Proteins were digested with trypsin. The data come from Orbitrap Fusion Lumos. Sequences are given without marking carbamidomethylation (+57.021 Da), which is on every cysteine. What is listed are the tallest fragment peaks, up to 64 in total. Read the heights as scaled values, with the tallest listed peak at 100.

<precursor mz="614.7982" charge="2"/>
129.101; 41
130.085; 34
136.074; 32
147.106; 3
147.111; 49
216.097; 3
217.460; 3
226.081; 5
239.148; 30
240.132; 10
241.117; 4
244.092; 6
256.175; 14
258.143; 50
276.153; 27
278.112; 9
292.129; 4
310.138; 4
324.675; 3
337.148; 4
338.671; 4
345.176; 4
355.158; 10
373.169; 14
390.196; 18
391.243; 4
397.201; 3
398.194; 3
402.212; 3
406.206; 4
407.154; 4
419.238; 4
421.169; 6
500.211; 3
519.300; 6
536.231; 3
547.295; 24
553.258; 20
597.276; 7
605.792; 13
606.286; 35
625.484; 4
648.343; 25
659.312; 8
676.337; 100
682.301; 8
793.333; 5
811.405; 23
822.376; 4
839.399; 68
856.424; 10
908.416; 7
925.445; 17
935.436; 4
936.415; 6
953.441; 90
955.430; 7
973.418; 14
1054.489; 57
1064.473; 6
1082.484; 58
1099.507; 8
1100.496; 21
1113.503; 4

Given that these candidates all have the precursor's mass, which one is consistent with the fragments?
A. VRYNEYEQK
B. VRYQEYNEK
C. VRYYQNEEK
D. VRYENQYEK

Final answer: B, VRYQEYNEK. Matches (b and y ions) = 5 for A, 14 for B, 7 for C and 7 for D.

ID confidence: very strong, 99%
Assignments:
y1+	147.111
y2+	276.153
y3+	390.196
y4+	553.258
y5+	682.301
y7+	973.418
b2+	256.175
b3+	419.238
b4+	547.295
b5+	676.337
b5++	338.671
b6+	839.399
b7+	953.441
b8+	1082.484
y1-H2O+	129.101
y1-NH3+	130.085
y2-H2O+	258.143
y3-NH3+	373.169
y4-NH3+	536.231
y6-NH3+	793.333
b2-NH3+	239.148
b3-NH3+	402.212
b5-NH3+	659.312
b6-NH3+	822.376
b7-H2O+	935.436
b7-NH3+	936.415
b8-H2O+	1064.473
a3+	391.243
a4+	519.300
a5+	648.343
a6+	811.405
a7+	925.445
a8+	1054.489
prec-H2O++	605.792
prec-NH3++	606.286
int NE-CO	216.097
int NE-H2O	226.081
int NE	244.092
int YN	278.112
int YQ	292.129
int EYN	407.154
int YQE	421.169
imm. Y	136.074